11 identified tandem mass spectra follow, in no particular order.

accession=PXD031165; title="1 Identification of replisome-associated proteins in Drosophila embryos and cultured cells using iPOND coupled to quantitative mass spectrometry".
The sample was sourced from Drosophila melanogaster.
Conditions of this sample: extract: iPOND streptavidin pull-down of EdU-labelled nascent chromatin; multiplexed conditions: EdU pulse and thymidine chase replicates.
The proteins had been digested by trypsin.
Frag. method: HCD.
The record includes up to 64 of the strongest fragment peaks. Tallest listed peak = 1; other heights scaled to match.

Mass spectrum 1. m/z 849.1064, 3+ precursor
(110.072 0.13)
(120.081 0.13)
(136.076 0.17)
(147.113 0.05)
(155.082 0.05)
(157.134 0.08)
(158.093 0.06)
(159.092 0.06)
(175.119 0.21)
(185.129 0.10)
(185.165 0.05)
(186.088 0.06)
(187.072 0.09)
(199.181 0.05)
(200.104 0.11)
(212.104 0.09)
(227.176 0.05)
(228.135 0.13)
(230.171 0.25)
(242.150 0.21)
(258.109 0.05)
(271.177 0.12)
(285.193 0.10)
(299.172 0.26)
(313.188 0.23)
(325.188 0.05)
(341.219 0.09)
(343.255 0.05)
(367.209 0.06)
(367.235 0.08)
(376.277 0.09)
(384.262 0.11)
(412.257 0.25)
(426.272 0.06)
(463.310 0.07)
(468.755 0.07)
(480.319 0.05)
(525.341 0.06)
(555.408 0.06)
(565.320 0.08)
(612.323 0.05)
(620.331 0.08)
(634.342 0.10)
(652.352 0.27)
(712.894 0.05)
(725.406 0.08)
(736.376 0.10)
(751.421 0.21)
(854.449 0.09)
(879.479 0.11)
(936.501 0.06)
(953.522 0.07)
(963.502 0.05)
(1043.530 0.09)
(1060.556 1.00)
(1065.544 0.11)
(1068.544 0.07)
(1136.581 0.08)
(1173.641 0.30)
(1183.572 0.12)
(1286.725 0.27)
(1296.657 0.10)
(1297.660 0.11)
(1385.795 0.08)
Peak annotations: y1 at 175.119, y5 at 612.323, y6 at 725.406, y7 at 854.449, y8 at 953.522, y9 at 1068.544, y10 at 1183.572, y11 at 1296.657, b3 at 565.320, b4 at 652.352, b5 at 751.421, b6 at 879.479, b7 at 936.501, b8 at 1065.544, b9 at 1136.581, y1-NH3 at 158.093, y8-NH3²⁺ at 468.755, b4-H2O at 634.342, int GEA at 258.109, immonium H at 110.072, immonium Y at 136.076, intact tag at 230.171, y11 isotope at 1297.660
Suggested sequence: [TMT6plex]-ATYSVQGEAILDDVELQTAHR
P(correct): 0.99

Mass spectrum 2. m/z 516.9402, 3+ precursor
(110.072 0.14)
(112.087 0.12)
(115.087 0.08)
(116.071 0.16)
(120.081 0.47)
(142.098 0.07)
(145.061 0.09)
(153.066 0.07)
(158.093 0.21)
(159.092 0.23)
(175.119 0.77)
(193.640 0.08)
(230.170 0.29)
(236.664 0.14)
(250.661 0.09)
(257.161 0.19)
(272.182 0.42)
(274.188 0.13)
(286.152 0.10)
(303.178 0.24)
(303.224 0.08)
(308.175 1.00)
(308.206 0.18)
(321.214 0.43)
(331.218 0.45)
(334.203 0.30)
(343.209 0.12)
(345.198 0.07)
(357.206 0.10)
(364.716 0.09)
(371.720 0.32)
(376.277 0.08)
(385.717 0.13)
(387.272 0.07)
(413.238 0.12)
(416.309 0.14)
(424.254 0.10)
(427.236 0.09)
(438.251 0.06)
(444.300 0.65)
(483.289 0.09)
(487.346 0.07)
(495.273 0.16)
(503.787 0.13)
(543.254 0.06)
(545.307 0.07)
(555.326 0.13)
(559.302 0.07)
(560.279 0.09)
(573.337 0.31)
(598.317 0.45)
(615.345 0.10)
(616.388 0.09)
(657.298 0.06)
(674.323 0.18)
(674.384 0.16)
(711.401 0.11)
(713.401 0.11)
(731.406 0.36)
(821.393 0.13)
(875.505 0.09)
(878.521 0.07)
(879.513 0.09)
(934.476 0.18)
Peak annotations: y1 at 175.119, y2 at 303.178, y4 at 560.279, y5 at 674.323, y6 at 821.393, y7 at 934.476, b1²⁺ at 193.640, b2²⁺ at 250.661, b3 at 615.345, b3²⁺ at 308.175, b4²⁺ at 364.716, b5²⁺ at 438.251, b6²⁺ at 495.273, b7²⁺ at 559.302, y1-NH3 at 158.093, y2-NH3 at 286.152, y4-NH3 at 543.254, y5-NH3 at 657.298, b2-NH3 at 483.289, b3-NH3 at 598.317, b4-NH3 at 711.401, immonium R-NH3 at 112.087, immonium F at 120.081, intact tag at 230.170
Suggested sequence: [TMT6plex]-RNDLFNQEQR
P(correct): 0.99

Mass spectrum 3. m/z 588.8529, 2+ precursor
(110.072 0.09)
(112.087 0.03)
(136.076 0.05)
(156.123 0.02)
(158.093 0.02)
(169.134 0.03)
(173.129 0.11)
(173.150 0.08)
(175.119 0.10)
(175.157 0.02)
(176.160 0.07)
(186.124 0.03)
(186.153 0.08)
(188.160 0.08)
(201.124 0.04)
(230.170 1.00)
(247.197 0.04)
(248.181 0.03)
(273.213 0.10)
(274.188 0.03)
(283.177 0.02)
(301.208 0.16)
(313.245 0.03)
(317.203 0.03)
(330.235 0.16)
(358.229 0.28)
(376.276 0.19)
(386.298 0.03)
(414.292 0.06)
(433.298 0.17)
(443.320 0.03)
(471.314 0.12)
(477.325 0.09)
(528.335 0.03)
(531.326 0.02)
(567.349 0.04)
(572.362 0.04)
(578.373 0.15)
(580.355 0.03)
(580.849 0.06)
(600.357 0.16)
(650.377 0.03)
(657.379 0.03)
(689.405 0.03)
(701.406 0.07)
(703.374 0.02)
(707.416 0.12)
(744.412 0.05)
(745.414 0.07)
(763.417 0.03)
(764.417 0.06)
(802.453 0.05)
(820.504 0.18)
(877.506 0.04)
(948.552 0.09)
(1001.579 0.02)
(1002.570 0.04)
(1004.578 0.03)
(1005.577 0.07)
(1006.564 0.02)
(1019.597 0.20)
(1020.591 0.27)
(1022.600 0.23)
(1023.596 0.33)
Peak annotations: y1 at 376.276, y2 at 433.298, y5 at 763.417, b1 at 301.208, b2 at 414.292, b3 at 528.335, b5 at 744.412, a1 at 273.213, a2 at 386.298, intact tag at 230.170
Suggested sequence: [TMT6plex]-AINTDGK[TMT6plex]
P(correct): 0.90

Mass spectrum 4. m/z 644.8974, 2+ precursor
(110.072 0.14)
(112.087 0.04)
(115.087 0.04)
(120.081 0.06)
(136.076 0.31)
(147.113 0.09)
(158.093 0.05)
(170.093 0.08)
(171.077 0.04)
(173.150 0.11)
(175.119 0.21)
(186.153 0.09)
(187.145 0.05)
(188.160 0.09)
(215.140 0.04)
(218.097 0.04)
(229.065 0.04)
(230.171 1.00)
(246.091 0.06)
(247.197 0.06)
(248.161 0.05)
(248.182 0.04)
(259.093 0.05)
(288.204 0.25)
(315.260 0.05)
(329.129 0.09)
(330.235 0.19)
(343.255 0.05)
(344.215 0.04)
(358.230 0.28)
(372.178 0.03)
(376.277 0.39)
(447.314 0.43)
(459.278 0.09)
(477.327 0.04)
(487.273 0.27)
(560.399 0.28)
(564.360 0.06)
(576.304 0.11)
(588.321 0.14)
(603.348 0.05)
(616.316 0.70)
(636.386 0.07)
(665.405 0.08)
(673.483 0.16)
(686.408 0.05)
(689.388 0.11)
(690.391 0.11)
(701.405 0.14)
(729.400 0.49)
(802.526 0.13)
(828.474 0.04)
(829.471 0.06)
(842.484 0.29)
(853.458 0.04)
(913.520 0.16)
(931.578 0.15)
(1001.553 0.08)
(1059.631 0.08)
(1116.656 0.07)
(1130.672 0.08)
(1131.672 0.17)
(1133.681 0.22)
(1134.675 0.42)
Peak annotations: y1 at 376.277, y2 at 447.314, y3 at 560.399, y4 at 673.483, y5 at 802.526, y6 at 931.578, b1 at 358.230, b2 at 487.273, b3 at 616.316, b4 at 729.400, b5 at 842.484, b6 at 913.520, a1 at 330.235, a2 at 459.278, a3 at 588.321, a4 at 701.405, p-NH3²⁺ at 636.386, int EE at 259.093, int EEI at 372.178, intact tag at 230.171
Suggested sequence: [TMT6plex]-QEEIIAK[TMT6plex]
P(correct): 0.99

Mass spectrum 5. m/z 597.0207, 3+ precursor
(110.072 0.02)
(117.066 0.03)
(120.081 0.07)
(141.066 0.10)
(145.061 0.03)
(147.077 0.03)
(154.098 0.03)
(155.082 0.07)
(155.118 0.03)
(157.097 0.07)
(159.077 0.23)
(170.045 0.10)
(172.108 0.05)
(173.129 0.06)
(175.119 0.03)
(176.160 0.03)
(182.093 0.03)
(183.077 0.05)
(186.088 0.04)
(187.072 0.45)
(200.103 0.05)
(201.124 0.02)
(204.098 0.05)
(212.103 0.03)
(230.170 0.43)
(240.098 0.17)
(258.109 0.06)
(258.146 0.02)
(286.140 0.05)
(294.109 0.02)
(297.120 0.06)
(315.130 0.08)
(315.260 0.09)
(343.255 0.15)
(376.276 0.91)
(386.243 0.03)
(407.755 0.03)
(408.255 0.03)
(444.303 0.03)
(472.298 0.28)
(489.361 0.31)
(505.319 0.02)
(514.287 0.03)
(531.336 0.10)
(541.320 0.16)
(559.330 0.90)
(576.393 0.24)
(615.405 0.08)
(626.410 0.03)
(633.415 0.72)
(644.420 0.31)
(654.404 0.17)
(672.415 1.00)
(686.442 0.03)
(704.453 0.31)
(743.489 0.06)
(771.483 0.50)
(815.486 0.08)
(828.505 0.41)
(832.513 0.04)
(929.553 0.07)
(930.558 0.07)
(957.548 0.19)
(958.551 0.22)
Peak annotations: y1 at 376.276, y2 at 489.361, y3 at 576.393, y4 at 633.415, y5 at 704.453, y6 at 832.513, b1 at 343.255, b2 at 472.298, b3 at 559.330, b4 at 672.415, b5 at 771.483, b6 at 828.505, b7 at 957.548, y4-H2O at 615.405, y5-H2O at 686.442, y6-NH3 at 815.486, y6-H2O²⁺ at 407.755, b3-H2O at 541.320, b4-H2O at 654.404, a1 at 315.260, a2 at 444.303, a3 at 531.336, a4 at 644.420, a5 at 743.489, a7 at 929.553, int GS-CO at 117.066, int GS at 145.061, int VG at 157.097, int GE-CO at 159.077, int QA-CO at 172.108, int SI-CO at 173.129, int GE at 187.072, int QA at 200.103, int SI at 201.124, int EQ-H2O at 240.098, int EQ at 258.109, int GSI at 258.146, int VGE at 286.140, int GEQ-H2O at 297.120, int GEQ at 315.130, intact tag at 230.170, a7 isotope at 930.558, b7 isotope at 958.551
Suggested sequence: [TMT6plex]-IESIVGEQAGSIK[TMT6plex]
P(correct): 0.99

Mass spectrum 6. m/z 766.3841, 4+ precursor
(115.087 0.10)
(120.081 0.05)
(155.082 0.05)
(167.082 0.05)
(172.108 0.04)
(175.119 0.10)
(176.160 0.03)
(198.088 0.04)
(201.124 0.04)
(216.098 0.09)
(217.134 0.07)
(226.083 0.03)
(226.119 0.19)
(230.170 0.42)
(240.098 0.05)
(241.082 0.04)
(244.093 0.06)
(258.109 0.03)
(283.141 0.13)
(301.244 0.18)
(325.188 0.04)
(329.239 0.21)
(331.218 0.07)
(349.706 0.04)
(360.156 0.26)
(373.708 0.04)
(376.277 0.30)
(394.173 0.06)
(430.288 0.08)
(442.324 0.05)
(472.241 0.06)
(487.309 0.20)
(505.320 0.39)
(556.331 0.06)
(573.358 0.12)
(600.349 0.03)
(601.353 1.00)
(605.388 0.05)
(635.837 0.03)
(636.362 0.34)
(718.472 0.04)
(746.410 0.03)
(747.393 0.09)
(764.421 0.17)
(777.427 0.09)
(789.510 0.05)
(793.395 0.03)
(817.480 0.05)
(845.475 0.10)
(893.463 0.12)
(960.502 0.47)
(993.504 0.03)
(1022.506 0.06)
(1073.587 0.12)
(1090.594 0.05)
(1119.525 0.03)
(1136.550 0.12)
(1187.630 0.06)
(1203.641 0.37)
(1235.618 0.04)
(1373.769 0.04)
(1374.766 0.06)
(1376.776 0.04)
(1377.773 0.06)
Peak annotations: y1 at 376.277, y2 at 505.320, y3 at 636.362, y4 at 764.421, y5 at 893.463, y6 at 1022.506, y7 at 1136.550, y8 at 1235.618, b1 at 331.218, b2 at 430.288, b3 at 487.309, b4 at 601.353, b6 at 845.475, b7 at 960.502, b8 at 1073.587, b9 at 1187.630, y4-H2O at 746.410, y4-NH3 at 747.393, y4-H2O²⁺ at 373.708, y7-NH3 at 1119.525, a4 at 573.358, a6 at 817.480, int GP at 155.082, int NT-H2O at 198.088, int NT at 216.098, int NE-H2O at 226.083, int PQ at 226.119, int EQ-H2O at 240.098, int NE at 244.093, int EQ at 258.109, int QGP at 283.141, int PQV at 325.188, int PFD at 360.156, immonium F at 120.081, intact tag at 230.170
Suggested sequence: [TMT6plex]-TVGNPFDLNTEQGPQVNEEQMEK[TMT6plex]
P(correct): 0.99

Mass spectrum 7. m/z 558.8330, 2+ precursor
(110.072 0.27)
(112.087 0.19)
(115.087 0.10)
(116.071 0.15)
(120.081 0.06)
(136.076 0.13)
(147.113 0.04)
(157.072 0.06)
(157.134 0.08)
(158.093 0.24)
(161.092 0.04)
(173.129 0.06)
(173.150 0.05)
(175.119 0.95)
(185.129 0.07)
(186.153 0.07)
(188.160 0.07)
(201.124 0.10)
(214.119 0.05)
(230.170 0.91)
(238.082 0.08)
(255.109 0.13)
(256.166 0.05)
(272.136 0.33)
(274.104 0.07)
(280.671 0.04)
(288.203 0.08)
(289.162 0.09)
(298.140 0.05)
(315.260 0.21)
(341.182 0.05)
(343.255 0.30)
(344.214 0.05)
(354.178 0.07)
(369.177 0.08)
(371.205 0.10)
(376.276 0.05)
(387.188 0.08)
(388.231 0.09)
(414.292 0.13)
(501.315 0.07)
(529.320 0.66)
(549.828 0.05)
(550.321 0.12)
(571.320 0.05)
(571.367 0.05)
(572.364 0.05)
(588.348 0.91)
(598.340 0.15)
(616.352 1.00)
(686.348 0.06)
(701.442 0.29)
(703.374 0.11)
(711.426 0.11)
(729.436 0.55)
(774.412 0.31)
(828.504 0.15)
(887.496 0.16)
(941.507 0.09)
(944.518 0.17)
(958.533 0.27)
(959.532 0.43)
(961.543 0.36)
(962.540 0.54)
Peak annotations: y1 at 175.119, y2 at 289.162, y3 at 388.231, y4 at 501.315, y5 at 588.348, y6 at 703.374, y7 at 774.412, b1 at 343.255, b2 at 414.292, b3 at 529.320, b4 at 616.352, b5 at 729.436, b6 at 828.504, y1-NH3 at 158.093, y2-NH3 at 272.136, y3-NH3 at 371.205, y5-NH3 at 571.320, y6-NH3 at 686.348, b4-H2O at 598.340, b5-H2O at 711.426, a1 at 315.260, a5 at 701.442, p-H2O²⁺ at 549.828, p-NH3²⁺ at 550.321, int SI-CO at 173.129, int SI at 201.124, int VN at 214.119, int ADS at 274.104, int ADSI at 387.188, immonium R-NH3 at 112.087, intact tag at 230.170
Suggested sequence: [TMT6plex]-LADSIVNR
P(correct): 0.99

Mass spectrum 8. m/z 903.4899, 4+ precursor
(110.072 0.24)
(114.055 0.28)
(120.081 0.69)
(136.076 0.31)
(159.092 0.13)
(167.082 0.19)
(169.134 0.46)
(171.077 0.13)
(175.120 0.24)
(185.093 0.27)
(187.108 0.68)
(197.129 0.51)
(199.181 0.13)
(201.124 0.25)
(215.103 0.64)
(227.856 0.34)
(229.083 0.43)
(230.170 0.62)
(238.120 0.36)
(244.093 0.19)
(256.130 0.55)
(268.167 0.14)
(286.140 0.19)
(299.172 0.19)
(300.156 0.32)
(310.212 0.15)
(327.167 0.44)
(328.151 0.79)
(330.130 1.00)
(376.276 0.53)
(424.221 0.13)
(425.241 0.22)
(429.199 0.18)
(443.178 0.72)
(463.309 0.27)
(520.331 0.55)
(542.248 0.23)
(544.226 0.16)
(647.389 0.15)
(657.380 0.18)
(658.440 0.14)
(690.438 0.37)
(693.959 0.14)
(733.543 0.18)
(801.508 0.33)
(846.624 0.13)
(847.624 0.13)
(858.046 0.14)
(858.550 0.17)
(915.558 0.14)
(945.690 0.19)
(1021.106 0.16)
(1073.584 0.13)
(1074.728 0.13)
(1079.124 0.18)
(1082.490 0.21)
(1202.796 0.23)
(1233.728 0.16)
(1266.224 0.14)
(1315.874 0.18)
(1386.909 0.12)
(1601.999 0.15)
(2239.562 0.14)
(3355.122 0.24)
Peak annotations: y1 at 376.276, y2 at 733.543, y3 at 846.624, y4 at 945.690, y5 at 1074.728, y6 at 1202.796, y7 at 1315.874, y7²⁺ at 658.440, y8 at 1386.909, y8²⁺ at 693.959, y10 at 1601.999, y10²⁺ at 801.508, y11²⁺ at 858.046, y12²⁺ at 915.558, b1 at 114.055, b2 at 229.083, b3 at 328.151, b4 at 443.178, b5 at 542.248, b11 at 1082.490, a3 at 300.156, int PSA-H2O at 238.120, int DGA at 244.093, int PSA at 256.130, int APV at 268.167, int LDG at 286.140, int PVL at 310.212, int PSAA at 327.167, int DVD at 330.130, int PSAAP at 424.221, int PVLD at 425.241, int DVDV at 429.199, intact tag at 230.170, y3 isotope at 847.624, y11²⁺ isotope at 858.550
Suggested sequence: [Acetyl]-ADVDVDVPSAAPVLDGAM[Oxidation]DINTALQEVLK[TMT6plex]K[TMT6plex]
P(correct): 0.99

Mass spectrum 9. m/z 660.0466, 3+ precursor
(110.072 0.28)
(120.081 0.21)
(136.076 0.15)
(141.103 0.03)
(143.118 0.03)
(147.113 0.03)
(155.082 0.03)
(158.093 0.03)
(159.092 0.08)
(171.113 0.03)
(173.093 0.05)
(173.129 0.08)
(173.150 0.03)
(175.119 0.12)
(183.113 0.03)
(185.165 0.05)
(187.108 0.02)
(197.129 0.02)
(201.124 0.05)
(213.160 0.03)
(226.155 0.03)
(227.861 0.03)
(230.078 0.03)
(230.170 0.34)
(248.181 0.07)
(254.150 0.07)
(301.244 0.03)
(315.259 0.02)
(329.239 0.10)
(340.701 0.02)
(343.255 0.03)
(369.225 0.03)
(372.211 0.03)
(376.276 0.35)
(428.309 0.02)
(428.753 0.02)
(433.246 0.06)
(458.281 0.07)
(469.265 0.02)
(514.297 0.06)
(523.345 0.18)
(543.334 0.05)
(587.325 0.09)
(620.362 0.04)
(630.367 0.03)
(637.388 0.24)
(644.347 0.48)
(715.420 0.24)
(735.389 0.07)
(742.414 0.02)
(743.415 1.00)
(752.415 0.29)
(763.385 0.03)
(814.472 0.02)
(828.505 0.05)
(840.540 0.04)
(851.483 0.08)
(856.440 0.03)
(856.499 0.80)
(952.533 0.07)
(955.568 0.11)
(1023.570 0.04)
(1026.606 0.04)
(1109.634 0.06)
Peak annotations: y1 at 376.276, y2 at 523.345, y3 at 637.388, y4 at 752.415, y5 at 851.483, y6 at 952.533, y7 at 1023.570, b1 at 329.239, b2 at 458.281, b3 at 587.325, b4 at 644.347, b5 at 743.415, b6 at 856.499, b7 at 955.568, b8 at 1026.606, y3-NH3 at 620.362, y4-NH3 at 735.389, b9-H2O at 1109.634, a1 at 301.244, a5 at 715.420, a6 at 828.505, int VA-CO at 143.118, int AT-H2O at 155.082, int VA at 171.113, int AT at 173.093, int TV-CO at 173.129, int TV-H2O at 183.113, int VL-CO at 185.165, int TV at 201.124, int VL at 213.160, int DN at 230.078, immonium F at 120.081, intact tag at 230.170
Suggested sequence: [TMT6plex]-VEEGVLVATVDNFK[TMT6plex]
P(correct): 0.99

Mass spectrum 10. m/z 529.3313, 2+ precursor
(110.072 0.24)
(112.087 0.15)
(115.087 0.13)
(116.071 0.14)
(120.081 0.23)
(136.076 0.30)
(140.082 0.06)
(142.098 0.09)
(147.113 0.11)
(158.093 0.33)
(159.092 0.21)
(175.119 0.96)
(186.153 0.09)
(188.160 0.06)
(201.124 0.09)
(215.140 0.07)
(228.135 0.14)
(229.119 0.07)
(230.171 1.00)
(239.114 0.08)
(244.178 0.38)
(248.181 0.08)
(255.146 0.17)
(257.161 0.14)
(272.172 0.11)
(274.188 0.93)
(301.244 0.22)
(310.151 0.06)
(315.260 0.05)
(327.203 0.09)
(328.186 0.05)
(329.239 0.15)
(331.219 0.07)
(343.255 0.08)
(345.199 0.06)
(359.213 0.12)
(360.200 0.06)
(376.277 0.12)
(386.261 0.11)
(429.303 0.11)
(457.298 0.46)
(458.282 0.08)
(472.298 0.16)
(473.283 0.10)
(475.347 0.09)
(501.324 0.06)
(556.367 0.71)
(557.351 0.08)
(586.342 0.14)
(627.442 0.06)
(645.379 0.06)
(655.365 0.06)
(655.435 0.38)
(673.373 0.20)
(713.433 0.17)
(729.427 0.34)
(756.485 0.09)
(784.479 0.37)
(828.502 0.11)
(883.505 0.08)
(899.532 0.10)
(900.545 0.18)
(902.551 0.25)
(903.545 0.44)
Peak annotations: y1 at 175.119, y2 at 274.188, y7 at 729.427, b1 at 329.239, b2 at 386.261, b3 at 457.298, b4 at 556.367, b5 at 655.435, b6 at 784.479, y1-NH3 at 158.093, y2-NH3 at 257.161, a1 at 301.244, a3 at 429.303, a5 at 627.442, a6 at 756.485, int VE-CO at 201.124, int GAV at 228.135, int VE at 229.119, int GAVV at 327.203, int VVE at 328.186, immonium R-NH3 at 112.087, intact tag at 230.171
Suggested sequence: [TMT6plex]-VGAVVEVR
P(correct): 0.99

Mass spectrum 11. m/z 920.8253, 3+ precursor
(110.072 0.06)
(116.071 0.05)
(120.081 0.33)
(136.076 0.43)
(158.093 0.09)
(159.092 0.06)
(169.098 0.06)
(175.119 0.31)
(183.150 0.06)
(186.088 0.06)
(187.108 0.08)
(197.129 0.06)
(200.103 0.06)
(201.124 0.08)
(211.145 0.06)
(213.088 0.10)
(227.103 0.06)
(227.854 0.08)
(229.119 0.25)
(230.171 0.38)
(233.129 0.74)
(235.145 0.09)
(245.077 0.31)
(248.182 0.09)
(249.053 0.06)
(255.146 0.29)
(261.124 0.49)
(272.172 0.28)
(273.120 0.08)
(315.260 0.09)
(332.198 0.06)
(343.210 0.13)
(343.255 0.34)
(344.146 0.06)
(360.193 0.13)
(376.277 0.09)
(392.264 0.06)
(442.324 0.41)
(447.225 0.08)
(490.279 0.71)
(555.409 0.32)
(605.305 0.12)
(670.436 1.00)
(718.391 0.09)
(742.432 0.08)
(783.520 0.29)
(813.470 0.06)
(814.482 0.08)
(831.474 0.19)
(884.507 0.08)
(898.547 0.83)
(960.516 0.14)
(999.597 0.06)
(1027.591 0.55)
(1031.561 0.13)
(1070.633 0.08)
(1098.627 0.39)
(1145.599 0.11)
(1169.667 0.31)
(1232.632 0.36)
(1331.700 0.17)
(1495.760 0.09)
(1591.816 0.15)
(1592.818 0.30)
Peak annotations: y1 at 175.119, y2 at 272.172, y3 at 343.210, y4 at 490.279, y5 at 605.305, y6 at 718.391, y7 at 831.474, y8 at 960.516, y9 at 1031.561, y10 at 1145.599, y11 at 1232.632, y12 at 1331.700, y14 at 1591.816, b1 at 343.255, b2 at 442.324, b3 at 555.409, b4 at 670.436, b5 at 783.520, b6 at 898.547, b7 at 1027.591, b8 at 1098.627, b9 at 1169.667, y1-NH3 at 158.093, y2-NH3 at 255.146, y7-H2O at 813.470, a1 at 315.260, a7 at 999.597, a8 at 1070.633, int AP at 169.098, int NA at 186.088, int VS at 187.108, int LD-CO at 201.124, int LD at 229.119, int PY-CO at 233.129, int DE at 245.077, int PY at 261.124, int SNA at 273.120, int DLD at 344.146, int PYV at 360.193, int PYVS at 447.225, immonium F at 120.081, immonium Y at 136.076, intact tag at 230.171
Suggested sequence: [TMT6plex]-LVLDLDEAAPYVSNAELLDFAPR
P(correct): 0.99